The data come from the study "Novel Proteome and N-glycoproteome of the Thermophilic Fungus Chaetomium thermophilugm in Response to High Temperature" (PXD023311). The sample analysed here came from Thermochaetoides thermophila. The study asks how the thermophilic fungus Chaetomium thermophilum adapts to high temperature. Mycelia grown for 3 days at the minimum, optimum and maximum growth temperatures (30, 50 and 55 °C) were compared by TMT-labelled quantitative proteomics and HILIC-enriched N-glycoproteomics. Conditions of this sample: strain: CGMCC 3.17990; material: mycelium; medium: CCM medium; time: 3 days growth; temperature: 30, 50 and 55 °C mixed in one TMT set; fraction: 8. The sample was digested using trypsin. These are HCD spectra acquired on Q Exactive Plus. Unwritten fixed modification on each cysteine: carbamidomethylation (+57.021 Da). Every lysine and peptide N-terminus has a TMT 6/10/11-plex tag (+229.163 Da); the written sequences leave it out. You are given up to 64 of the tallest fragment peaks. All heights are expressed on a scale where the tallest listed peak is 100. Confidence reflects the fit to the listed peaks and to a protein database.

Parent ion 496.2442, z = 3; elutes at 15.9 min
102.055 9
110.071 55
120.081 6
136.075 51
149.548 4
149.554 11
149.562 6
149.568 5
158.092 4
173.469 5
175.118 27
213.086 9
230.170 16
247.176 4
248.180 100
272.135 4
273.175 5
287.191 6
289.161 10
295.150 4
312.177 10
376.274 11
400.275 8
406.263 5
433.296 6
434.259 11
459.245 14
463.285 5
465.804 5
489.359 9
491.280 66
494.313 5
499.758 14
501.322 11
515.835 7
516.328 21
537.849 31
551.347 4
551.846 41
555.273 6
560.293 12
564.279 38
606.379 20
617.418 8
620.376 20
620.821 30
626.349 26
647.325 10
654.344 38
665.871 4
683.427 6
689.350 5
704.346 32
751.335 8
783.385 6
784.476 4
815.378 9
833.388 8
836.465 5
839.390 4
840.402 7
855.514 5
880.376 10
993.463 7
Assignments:
mz,ion
175.118,y1
312.177,y2
459.245,y3
560.293,y4
647.325,y5
704.346,y6
833.388,y7
287.191,b1
434.259,b2
491.280,b3
654.344,b4
783.385,b5
840.402,b6
158.092,y1-NH3
295.150,y2-NH3
272.135,y4-NH3++
815.378,y7-H2O
406.263,a2
463.285,a3
626.349,a4
102.055,immonium E
110.071,immonium H
120.081,immonium F
136.075,immonium Y
230.170,intact tag
Leading candidate: GFGYEGSTFHR
Certainty: near certain
Modifications: only the fixed ones | Precursor mass error: -6.4 ppm | Explained intensity: 46% | Backbone bonds with an ion: 10 of 10 | Protein: Peptidyl-prolyl cis-trans isomerase (CTHT_0027920, G0S7F1) | Residues: 76-86 | Protein's organism: Chaetomium thermophilum | Observed mass: 1485.711 Da